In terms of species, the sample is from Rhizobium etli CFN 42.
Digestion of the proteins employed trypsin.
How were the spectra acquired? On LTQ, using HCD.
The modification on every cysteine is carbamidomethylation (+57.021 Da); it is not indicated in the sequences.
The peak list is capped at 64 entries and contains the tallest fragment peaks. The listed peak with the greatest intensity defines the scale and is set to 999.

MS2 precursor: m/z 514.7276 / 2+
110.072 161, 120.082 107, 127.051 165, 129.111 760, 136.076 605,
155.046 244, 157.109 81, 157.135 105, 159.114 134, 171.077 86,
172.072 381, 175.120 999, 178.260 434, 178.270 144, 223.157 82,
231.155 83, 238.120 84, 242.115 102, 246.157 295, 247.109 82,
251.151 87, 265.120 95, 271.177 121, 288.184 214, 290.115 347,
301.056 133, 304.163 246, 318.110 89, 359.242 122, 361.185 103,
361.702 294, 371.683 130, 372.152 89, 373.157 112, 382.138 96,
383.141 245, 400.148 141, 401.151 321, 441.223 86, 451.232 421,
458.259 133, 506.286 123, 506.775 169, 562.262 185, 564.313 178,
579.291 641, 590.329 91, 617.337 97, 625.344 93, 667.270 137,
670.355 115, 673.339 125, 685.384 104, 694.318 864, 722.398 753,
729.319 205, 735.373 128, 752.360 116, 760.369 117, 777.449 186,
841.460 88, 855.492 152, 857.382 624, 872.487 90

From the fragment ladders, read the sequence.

Precursor record: m/z 514.7276 | charge 2+ | neutral mass 1027.441 Da.

y series, C-terminal end first, starting from the mass of water plus a proton (19.018):
y1 175.120: +156.102 = R
y2 304.163: +129.043 = E
y3 451.232: +147.069 = F
y4 579.291: +128.059 = Q
y5 694.318: +115.027 = D
y6 857.382: +163.064 = Y
Last y ion to whole peptide (MH+): 171.07 = a gap, perhaps G + N

Together the steps give [171.07]YDQFER, with each open stretch written as its mass.

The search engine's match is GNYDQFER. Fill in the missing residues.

GN weighs 171.064, for the gap of 171.07.
The peptide's calculated mass is 1027.436 Da.

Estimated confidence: 0.99
What each peak is: 120.082 imm(F), 136.076 imm(Y), 155.046 b2-NH3, 157.109 y1-H2O, 172.072 b2, 175.120 y1, 304.163 y2, 318.110 b3-NH3, 451.232 y3, 562.262 y4-NH3, 579.291 y4, 694.318 y5, 857.382 y6